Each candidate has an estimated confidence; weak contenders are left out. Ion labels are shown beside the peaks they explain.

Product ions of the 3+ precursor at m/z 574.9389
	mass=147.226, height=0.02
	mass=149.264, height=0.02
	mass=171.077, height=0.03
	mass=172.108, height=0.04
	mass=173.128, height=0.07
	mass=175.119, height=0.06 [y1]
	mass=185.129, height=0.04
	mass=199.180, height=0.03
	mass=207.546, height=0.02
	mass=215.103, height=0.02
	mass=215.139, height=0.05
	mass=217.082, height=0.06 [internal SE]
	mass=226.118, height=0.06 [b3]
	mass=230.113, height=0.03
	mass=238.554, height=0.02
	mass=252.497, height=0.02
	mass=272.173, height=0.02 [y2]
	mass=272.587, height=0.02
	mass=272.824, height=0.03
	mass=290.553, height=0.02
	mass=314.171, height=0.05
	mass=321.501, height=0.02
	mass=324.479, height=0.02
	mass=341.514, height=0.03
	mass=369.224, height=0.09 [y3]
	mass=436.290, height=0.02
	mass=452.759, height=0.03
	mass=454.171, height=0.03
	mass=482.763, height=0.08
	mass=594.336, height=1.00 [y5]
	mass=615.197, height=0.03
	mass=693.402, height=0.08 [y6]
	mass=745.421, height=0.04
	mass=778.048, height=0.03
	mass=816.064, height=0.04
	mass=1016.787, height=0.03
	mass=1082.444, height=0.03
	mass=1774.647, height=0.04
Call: APGNGDGGSTSEVPQPPR
Match probability: 0.90
Modified residues: none
Molecular formula: C70H111N23O28
Error: -1.2 ppm
Matched intensity: 58%
Bond coverage: 6 of 17
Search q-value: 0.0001
Organism: Mus musculus
Residues whose order the peaks leave open: A1-G3, N4-E12, P14-Q15

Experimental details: Derived from Mus musculus. Experimental condition: material: RNA pull-down eluate from differentiated neuronal cell lysate; extract: desthiobiotinylated RNA affinity purification. Digestion was done with trypsin. Source instrument: Q Exactive HF. Where isotope peaks gave a fragment's charge, it was converted to its singly charged m/z.